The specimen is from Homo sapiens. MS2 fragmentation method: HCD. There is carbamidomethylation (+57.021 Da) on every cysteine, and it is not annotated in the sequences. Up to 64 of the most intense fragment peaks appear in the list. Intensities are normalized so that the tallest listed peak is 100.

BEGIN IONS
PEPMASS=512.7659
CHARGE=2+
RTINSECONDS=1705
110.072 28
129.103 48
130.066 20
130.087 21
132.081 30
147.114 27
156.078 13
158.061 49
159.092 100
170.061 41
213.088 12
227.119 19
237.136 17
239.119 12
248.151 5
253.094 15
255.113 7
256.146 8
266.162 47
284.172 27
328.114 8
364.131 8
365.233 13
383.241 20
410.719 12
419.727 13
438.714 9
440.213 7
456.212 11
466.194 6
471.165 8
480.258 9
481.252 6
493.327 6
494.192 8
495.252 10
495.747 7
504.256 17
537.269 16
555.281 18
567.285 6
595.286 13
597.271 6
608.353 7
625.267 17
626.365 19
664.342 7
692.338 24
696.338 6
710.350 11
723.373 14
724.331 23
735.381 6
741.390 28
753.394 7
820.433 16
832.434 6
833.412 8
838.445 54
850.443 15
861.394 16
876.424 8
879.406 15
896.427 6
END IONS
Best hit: WPDDKVHK, 99%
Monoisotopic mass: 1023.5138 Da | Mass error: +3.4 ppm | Cleavages seen: 6 of 7 | Order not fixed by the main ion series: D4-K5
Annotated peaks: 110.072 [immonium H], 129.103 [y(1)-18], 130.087 [y(1)-17], 147.114 [y(1)], 159.092 [immonium W], 213.088 [int PD], 237.136 [int VH], 256.146 [a(2)], 266.162 [y(2)-18], 284.172 [y(2)], 328.114 [int PDD], 365.233 [y(3)-18], 383.241 [y(3)], 410.719 [y(7)-18^2], 419.727 [y(7)^2], 456.212 [int PDDK], 480.258 [int DKVH], 493.327 [y(4)-18], 504.256 [precursor-17^2], 555.281 [int PDDKV], 608.353 [y(5)-18], 625.267 [b(5)-17], 626.365 [y(5)], 692.338 [int PDDKVH], 724.331 [b(6)-17], 741.390 [y(6)], 820.433 [y(7)-18], 838.445 [y(7)], 861.394 [b(7)-17]